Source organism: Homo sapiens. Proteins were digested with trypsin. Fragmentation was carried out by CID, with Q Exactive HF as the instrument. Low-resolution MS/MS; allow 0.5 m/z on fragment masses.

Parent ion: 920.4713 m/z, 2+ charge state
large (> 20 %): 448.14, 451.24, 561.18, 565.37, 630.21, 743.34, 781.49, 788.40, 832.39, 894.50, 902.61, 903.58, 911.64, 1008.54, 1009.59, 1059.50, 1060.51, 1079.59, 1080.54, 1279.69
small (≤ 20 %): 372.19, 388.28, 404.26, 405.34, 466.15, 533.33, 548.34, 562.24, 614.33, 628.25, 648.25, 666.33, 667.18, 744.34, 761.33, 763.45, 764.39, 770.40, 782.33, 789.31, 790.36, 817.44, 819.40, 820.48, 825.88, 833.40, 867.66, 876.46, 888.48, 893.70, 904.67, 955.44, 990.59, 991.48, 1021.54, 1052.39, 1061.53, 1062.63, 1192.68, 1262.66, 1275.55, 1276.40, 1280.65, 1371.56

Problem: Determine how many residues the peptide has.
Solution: Number of residues: 13.

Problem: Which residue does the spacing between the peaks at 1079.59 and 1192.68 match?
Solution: Delta = 113.09; match: leucine or isoleucine (L/I) (residue mass 113.08).

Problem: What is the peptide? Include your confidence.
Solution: [+42.0106]-M[+15.9949]EEISLANLDTNK[+304.2071] (confidence 99%)

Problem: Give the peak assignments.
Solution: b3 = 448.14; y1 = 451.24; a4 = 533.33; y2-17 = 548.34; b4 = 561.18; b4 iso1 = 562.24; y2 = 565.37; b5-18 = 630.21; b5 = 648.25; y3 = 666.33; y3 iso1 = 667.18; b6-18 = 743.34; b6-18 iso1 = 744.34; b6 = 761.33; y4-18 = 763.45; y4 = 781.49; y4 iso1 = 782.33; y12^2 = 825.88; b7 = 832.39; b7 iso1 = 833.40; y5-18 = 876.46; y5 = 894.50; precursor-18^2 = 911.64; y6-18 = 990.59; y6-17 = 991.48; y6 = 1008.54; y6 iso1 = 1009.59; b9 = 1059.50; b9 iso1 = 1060.51; y7 = 1079.59; y7 iso1 = 1080.54; y8 = 1192.68; y9-17 = 1262.66; b11 = 1275.55; b11 iso1 = 1276.40; y9 = 1279.69; y9 iso1 = 1280.65; b12-18 = 1371.56

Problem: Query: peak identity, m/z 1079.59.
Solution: m/z 1079.59 is y7: the last 7 residues (ANLDTNK), charge 1+.

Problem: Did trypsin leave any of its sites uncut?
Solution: None.

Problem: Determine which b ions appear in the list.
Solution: b3, b4, b5, b6, b7, b9 and b11.